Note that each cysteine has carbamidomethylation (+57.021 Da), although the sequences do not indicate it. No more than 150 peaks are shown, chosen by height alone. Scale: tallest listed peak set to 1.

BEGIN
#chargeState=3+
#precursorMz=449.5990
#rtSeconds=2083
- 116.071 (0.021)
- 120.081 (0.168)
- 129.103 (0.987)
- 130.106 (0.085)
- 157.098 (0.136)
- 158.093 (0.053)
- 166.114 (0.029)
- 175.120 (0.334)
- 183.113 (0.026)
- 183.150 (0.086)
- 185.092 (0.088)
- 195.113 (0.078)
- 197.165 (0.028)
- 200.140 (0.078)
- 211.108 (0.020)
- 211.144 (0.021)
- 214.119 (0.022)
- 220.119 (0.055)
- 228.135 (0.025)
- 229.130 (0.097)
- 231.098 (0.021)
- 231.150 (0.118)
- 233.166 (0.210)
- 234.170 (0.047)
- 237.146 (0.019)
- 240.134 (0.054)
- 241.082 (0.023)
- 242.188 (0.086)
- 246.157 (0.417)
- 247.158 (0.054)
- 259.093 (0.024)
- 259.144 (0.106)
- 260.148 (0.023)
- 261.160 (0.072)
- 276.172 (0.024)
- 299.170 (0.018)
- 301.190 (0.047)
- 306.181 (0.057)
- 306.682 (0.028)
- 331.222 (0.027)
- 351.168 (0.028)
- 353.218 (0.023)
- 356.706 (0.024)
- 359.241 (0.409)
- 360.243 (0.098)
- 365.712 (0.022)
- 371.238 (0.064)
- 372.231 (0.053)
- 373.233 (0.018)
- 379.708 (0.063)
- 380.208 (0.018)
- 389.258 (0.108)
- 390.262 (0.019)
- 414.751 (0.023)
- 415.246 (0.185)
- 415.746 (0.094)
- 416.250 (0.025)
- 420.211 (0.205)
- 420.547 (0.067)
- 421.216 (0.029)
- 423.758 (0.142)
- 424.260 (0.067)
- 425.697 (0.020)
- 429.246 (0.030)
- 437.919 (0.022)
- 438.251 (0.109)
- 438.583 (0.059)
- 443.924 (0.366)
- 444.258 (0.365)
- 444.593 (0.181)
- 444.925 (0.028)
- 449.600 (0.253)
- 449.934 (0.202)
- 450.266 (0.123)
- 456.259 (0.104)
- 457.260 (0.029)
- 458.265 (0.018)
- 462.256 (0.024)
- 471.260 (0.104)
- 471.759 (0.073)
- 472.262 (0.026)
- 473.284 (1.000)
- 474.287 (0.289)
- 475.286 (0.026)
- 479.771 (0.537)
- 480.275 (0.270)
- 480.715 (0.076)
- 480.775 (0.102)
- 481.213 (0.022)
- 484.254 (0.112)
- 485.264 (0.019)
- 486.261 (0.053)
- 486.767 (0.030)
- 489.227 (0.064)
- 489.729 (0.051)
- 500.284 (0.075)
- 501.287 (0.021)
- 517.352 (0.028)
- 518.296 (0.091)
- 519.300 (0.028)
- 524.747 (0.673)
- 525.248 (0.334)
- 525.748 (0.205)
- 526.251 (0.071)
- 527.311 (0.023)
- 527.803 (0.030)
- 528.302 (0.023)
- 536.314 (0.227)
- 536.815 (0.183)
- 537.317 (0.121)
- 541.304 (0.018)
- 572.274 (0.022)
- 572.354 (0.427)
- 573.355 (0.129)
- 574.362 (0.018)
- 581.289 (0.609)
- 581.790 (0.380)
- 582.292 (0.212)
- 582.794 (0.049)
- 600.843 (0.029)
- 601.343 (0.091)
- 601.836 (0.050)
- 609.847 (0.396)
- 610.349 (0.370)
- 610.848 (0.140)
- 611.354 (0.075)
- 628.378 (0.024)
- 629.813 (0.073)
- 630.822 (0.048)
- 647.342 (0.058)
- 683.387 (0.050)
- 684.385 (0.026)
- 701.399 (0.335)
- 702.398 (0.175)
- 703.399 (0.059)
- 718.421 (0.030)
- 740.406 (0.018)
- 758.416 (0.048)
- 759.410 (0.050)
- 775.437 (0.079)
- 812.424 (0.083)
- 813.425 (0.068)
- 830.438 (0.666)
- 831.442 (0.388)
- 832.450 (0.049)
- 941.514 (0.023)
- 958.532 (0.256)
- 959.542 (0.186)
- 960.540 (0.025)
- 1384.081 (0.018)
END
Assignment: KFLKEEVNIAR
Confidence: secure
Monoisotopic mass: 1345.7718 Da
Matched intensity: 64%
Bond coverage: 10 of 10
Source protein: Neuronal-specific septin-3 (SEPTIN3, Q9UH03)
Protein positions: 152-162
Taxon: Homo sapiens
Order taken from the database: none
Ions assigned: y4 = 473.284, y7 = 830.438, y8^2+ = 479.771, y5 = 572.354, y2 = 246.157, y3 = 359.241, y10^2+ = 609.847, y7 isotope = 831.442, y10^2+ isotope = 610.349, p-17^3+ = 443.924, p-17^3+ isotope = 444.258, y6 = 701.399, y1 = 175.120, y4 isotope = 474.287, y8^2+ isotope = 480.275, y8 = 958.532, p^3+ = 449.600, y9^2+ = 536.314, internal-FL-28 = 233.166, p^3+ isotope = 449.934, y8 isotope = 959.542, y9^2+ isotope = 536.815, p-17^3+ 2nd isotope = 444.593, y6 isotope = 702.398, Imm-F = 120.081, y10^2+ 2nd isotope = 610.848, y5 isotope = 573.355, p^3+ 2nd isotope = 450.266, y9^2+ 2nd isotope = 537.317, b3 = 389.258, b2-17 = 259.144, y4-17 = 456.259, y8-17^2+ = 471.260, y8^2+ 2nd isotope = 480.775, y3 isotope = 360.243, y2-17 = 229.130, internal-FLKE = 518.296, internal-LK = 242.188, y7-18 = 812.424, b6 = 775.437, internal-NI-28 = 200.140, y10^2+ 3rd isotope = 611.354, y8-17^2+ isotope = 471.759, internal-FL = 261.160, y7-18 isotope = 813.425, b6-17^2+ = 379.708, y6 2nd isotope = 703.399, y2 isotope = 247.158, b8-17^2+ = 486.261, y1-17 = 158.093, b3-17 = 372.231, y6-18 = 683.387, y7 2nd isotope = 832.450, b6-17 = 758.416, internal-FL-28 isotope = 234.170, b8-17^2+ isotope = 486.767, y9-17^2+ = 527.803, b7-17^2+ = 429.246, y10-18^2+ = 600.843, y4-17 isotope = 457.260, b4 = 517.352, internal-FLKE isotope = 519.300, p-17^3+ 3rd isotope = 444.925, y4 2nd isotope = 475.286, y6-18 isotope = 684.385, y8-17^2+ 2nd isotope = 472.262, internal-NI = 228.135, y8 2nd isotope = 960.540, b5-18 = 628.378, internal-EE = 259.093, b2 = 276.172, b2-17 isotope = 260.148, y9-18^2+ = 527.311, y8-17 = 941.514, internal-EE-18 = 241.082, y9-17^2+ isotope = 528.302, internal-VN = 214.119, internal-EE-28 = 231.098, b3 isotope = 390.262, y4^2+ = 237.146, internal-NIA = 299.170, y5 2nd isotope = 574.362, b3-17 isotope = 373.233, y4-17 2nd isotope = 458.265, b6-17^2+ isotope = 380.208

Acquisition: organism=Homo sapiens. Ion dissociation was performed by HCD.